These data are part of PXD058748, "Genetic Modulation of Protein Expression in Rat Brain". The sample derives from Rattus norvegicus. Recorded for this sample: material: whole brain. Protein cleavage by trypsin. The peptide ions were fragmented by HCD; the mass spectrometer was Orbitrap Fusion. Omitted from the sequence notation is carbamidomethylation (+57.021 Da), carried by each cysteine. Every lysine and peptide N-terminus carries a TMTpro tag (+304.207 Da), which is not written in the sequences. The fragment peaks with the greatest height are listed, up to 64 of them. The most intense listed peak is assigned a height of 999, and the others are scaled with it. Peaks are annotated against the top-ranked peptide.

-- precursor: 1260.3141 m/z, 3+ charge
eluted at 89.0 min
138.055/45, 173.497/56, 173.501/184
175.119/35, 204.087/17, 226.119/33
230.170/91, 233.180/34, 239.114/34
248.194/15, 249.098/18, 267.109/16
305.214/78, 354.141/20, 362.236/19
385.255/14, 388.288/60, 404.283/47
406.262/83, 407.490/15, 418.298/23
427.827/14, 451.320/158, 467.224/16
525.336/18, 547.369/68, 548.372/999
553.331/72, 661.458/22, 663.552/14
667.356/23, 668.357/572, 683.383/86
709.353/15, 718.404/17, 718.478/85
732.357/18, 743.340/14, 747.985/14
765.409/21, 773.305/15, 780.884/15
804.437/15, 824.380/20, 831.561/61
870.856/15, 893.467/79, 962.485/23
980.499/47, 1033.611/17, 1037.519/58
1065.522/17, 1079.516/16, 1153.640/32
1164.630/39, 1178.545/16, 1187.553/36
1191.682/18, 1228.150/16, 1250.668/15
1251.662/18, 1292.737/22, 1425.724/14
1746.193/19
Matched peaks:
y_1: 451.320
y_2: 548.372
y_3: 661.458
y_4: 718.478
y_5: 831.561
y_7: 1033.611
y_9: 1191.682
y_10: 1292.737
b_1: 406.262
b_2: 553.331
b_3: 668.357
b_4: 765.409
b_5: 893.467
b_6: 980.499
b_7: 1037.519
b_17²⁺: 1079.516
b_19²⁺: 1187.553
b_6-H2O: 962.485
b_19-H2O²⁺: 1178.545
a_2: 525.336
int PQ: 226.119
int HT: 239.114
int EH-H2O: 249.098
int EH: 267.109
int HTD: 354.141
int HTDI: 467.224
cleaved tag: 305.214
Ranked matches:
1. TFDPQSGPQNSSDILEHTDITTGSDLGIPK, 99%
Modified residues: only the fixed ones
Molecular formula: C151[13C]14H262N38[15N]4O58
Calculated mass: 3777.9194 Da
Mass error: +0.3 ppm
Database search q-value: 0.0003
Protein match: Reticulon-3 (Rtn3, Q6RJR6)
Species: Rattus norvegicus
Residues the ladder does not order: P8-H17, T18-D19, T22-G23, S24-D25